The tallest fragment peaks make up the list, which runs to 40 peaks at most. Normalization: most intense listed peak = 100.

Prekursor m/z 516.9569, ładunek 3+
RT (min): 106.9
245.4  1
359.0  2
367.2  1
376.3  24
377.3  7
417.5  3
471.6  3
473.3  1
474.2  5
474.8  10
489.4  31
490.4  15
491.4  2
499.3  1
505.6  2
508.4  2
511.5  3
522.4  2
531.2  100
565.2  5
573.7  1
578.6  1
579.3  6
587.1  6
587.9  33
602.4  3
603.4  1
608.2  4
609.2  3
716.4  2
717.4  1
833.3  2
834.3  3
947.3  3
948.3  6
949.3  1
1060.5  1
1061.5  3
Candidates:
  MK(tmt)LTEDPEK(tmt), 55%
  (tmt)-DEDSAEALLK(tmt), 20%
More than one peptide fits the precursor and some of the fragments.
Ions assigned under the best match: y7++ at 531.2; b2+ at 489.4; y1+ at 376.3; y1+ M+1 at 377.3

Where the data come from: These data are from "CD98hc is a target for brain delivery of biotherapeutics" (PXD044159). The material is from Homo sapiens. Peptides were produced with trypsin as the protease. MS/MS on Orbitrap Fusion, fragmentation by CID. Expect fragment mass errors of up to 0.5 m/z.